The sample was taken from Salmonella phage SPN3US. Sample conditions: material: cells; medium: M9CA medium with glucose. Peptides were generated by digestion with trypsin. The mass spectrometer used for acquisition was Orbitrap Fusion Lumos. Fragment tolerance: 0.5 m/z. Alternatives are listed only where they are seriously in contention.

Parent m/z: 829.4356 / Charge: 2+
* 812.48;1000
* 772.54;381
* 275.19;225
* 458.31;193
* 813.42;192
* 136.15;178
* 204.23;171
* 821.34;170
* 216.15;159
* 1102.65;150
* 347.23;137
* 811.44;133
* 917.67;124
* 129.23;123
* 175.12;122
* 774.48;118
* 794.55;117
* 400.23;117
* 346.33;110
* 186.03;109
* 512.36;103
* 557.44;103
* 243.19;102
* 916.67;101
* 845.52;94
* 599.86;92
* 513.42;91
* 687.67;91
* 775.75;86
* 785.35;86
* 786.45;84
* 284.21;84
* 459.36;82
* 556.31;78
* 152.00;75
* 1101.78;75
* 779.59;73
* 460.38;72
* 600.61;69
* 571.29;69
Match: TNNQVK[Carbamidomethyl]AASNLNAAGK
Assignment confidence: strong, 90%
Mods: carbamidomethylation on K6; Chemical formula: C67H116N24O25; Monoisotopic mass: 1656.8543 Da; Precursor error: +1.4 ppm; Bonds covered: 10 of 15
Fragment ions:
m/z 275.19: y3
m/z 458.31: b4
m/z 204.23: y2
m/z 216.15: b2
m/z 129.23: y1-18
m/z 774.48: y8
m/z 346.33: y4
m/z 557.44: b5
m/z 916.67: y10
m/z 845.52: y9
m/z 599.86: b11^2+
m/z 459.36: b4 isotope
m/z 556.31: y6-17
m/z 1101.78: y11
m/z 460.38: y5